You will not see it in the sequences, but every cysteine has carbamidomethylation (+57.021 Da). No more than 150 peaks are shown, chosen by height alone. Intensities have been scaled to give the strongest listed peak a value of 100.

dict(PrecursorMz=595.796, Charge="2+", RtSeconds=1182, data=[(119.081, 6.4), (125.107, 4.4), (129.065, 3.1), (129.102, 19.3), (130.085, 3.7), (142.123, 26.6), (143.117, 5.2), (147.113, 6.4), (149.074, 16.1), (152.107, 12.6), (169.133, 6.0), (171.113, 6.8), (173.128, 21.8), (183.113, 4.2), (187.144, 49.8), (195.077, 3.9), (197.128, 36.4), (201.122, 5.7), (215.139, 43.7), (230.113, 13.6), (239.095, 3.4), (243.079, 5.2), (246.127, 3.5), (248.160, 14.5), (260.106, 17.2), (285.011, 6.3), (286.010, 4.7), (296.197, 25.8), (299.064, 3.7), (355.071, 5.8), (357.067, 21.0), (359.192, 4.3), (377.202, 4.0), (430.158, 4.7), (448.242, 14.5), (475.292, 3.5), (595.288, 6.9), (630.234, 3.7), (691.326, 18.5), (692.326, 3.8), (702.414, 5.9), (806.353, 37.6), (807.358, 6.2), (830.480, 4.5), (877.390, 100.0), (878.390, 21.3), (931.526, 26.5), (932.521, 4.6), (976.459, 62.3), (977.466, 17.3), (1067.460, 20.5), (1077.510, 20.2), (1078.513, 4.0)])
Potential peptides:
- LTVADNEAETK (99%)
Formula: C49H83N13O21
Explained intensity: 70%
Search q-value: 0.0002
Protein's organism: Canis lupus
Measured neutral mass: 1189.577 Da
Order not shown by the fragments: N6-E7
Interpreted peaks:
- y1 +K, 147.113
- y2 +T, 248.160
- y3 +E, 377.202
- y4 +A, 448.242
- y6 +NE, 691.326
- y7 +D, 806.353
- y8 +A, 877.390
- y9 +V, 976.459
- y10 +T, 1077.510
- b2 +LT, 215.139
- y1-H2O, 129.102
- y1-NH3, 130.085
- y3-H2O, 359.192
- b2-H2O, 197.128
- b3-H2O, 296.197
- a2, 187.144
- VA-CO internal, 143.117
- VA internal, 171.113
- TV-CO internal, 173.128
- TV-H2O internal, 183.113
- TV internal, 201.122
- ADNE internal, 430.158
- y6+i, 692.326
- y7+i, 807.358
- y8+i, 878.390
- y9+i, 977.466
- y10+i, 1078.513

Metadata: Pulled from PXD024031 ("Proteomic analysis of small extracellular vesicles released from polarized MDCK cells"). Organism: Canis lupus familiaris. Recorded for this sample: strain: MDCK; material: small extracellular vesicles (100,000 g pellet) from conditioned medium; medium: culture medium without fetal bovine serum. Peptides were generated by digestion with trypsin. Spectra from Q Exactive.